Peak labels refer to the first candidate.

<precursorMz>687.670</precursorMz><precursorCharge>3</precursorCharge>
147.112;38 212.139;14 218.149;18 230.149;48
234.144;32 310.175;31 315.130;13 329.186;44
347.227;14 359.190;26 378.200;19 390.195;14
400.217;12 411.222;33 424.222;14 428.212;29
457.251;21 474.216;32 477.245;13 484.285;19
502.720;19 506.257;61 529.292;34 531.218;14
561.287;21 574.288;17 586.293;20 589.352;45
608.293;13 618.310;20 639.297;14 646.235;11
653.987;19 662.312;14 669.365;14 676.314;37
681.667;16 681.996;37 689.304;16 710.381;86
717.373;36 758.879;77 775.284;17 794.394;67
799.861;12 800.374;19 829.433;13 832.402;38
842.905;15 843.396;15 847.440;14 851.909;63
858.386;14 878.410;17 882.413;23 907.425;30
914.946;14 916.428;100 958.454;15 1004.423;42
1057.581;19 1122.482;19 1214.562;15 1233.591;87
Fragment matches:
* 147.112 = y1
* 234.144 = y2
* 347.227 = y3
* 484.285 = y4
* 710.381 = y6
* 847.440 = y7
* 424.222 = y7^2+
* 1057.581 = y9
* 529.292 = y9^2+
* 794.394 = y14^2+
* 851.909 = y15^2+
* 916.428 = y16^2+
* 653.987 = y17^3+
* 230.149 = b2
* 359.190 = b3
* 474.216 = b4
* 1004.423 = b9
* 502.720 = b9^2+
* 1214.562 = b11
* 676.314 = b12^2+
* 829.433 = y7-H2O
* 842.905 = y15-H2O^2+
* 843.396 = y15-NH3^2+
* 907.425 = y16-H2O^2+
* 212.139 = b2-H2O
* 681.667 = parent-H2O^3+
* 681.996 = parent-NH3^3+
* 477.245 = internal LHPE
Candidates: {"TKEN(+0.98)GSDRDPLHPEHLSK": "firm, 99%"}
Modifications: deamidation on N4
Calculated monoisotopic mass: 2059.9923 Da
Explained intensity: 50%
Bond coverage: 11 of 17
Protein: Protein CBFA2T3 (CBFA2T3, O75081)
Position in protein: 299-316
Precursor neutral mass: 2059.988 Da
Stretches of unproven order: G5-D9, P10-L11, P13-E14

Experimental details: The material is from Homo sapiens. Sample details: strain: K562; treatment: none (nuclear proteome); extract: nuclear extract, FASP digest; method: label-free, SAX fractionation; fraction: SAX pH 8. Protease: trypsin. Ions fragmented via HCD.